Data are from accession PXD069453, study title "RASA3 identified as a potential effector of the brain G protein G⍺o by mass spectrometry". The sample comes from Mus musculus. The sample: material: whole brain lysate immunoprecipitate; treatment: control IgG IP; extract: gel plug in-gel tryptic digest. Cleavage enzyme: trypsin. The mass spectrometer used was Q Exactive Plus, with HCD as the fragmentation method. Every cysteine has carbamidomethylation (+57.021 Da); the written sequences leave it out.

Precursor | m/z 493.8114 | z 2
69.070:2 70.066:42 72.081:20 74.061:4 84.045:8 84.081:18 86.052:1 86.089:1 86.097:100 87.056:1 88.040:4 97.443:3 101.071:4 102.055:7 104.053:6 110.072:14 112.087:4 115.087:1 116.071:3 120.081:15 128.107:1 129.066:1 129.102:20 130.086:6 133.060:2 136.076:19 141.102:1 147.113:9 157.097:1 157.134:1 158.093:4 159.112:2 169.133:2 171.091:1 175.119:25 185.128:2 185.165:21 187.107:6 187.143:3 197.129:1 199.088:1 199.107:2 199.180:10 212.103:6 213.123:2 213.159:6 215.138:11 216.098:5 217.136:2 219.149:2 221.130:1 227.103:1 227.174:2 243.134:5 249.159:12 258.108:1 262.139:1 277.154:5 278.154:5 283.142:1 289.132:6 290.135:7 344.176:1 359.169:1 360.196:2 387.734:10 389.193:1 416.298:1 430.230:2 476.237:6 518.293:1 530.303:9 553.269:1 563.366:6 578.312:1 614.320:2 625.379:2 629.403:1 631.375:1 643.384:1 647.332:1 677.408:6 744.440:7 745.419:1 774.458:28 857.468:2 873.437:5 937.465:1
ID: IVPNFIKR
Match confidence: 95%
Modifications: none
Mass error: +1.0 ppm
Intensity explained: 54%
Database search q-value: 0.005
From protein: LanC-like protein 2 (Lancl2, Q9JJK2)
Protein positions: 69-76
Protein's organism: Mus musculus
Precursor neutral mass: 985.608 Da
Marked peaks: 86.097 is immonium L/I; 70.066 is immonium P; 774.458 is y6+; 175.119 is y1+; 185.165 is a2+; 72.081 is immonium V; 84.081 is immonium K-NH3; 120.081 is immonium F; 387.734 is y6++; 212.103 is int PN; 213.159 is b2+; 563.366 is y4+; 677.408 is y5+; 158.093 is y1-NH3+; 112.087 is immonium R-NH3; 169.133 is int VP-CO; 197.129 is int VP; 87.056 is immonium N; 416.298 is y3+; 359.169 is int PNF